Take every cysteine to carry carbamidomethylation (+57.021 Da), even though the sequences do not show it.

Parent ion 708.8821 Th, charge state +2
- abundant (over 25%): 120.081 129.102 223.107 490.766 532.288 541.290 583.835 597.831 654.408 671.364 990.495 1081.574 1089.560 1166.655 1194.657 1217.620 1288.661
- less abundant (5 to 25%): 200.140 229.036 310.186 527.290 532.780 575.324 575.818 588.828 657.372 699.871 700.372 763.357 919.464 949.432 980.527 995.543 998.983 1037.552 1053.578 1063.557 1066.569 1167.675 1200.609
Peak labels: 223.107 -> y2 +FG | 763.357 -> y8 | 919.464 -> y9 +R | 990.495 -> y10 +A | 1089.560 -> y11 +V | 1217.620 -> y12 +Q | 1288.661 -> y13 +A | 200.140 -> b2 +KA | 654.408 -> b6 | 980.527 -> b10 | 490.766 -> b10(2+) | 1081.574 -> b11 +T | 541.290 -> b11(2+) | 1194.657 -> b12 +I | 597.831 -> b12(2+) | 671.364 -> b13(2+) +F | 1200.609 -> y12-NH3 | 310.186 -> b3-H2O | 1063.557 -> b11-H2O | 532.288 -> b11-H2O(2+) | 532.780 -> b11-NH3(2+) | 588.828 -> b12-H2O(2+) | 1053.578 -> a11 | 1166.655 -> a12 | 699.871 -> p-H2O(2+) | 700.372 -> p-NH3(2+) | 120.081 -> imm(F)
First choice: KAQVARPGGDTIFG (confidence 99%)
Modifications: none | Elemental formula: C62H101N19O19 | Precursor error: -1.7 ppm | Share of listed intensity explained: 75% | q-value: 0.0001 | From protein: Adenosine 5'-monophosphoramidase HINT1 (HINT1, P49773) | Location: 7-20 | Protein's organism: Homo sapiens

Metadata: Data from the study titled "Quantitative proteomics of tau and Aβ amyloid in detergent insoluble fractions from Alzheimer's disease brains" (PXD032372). The sample is from Homo sapiens. The sample: material: frontal cortex; clinical group: Alzheimer's disease. The digesting enzyme was Lys-N. Measured on Orbitrap Eclipse (HCD).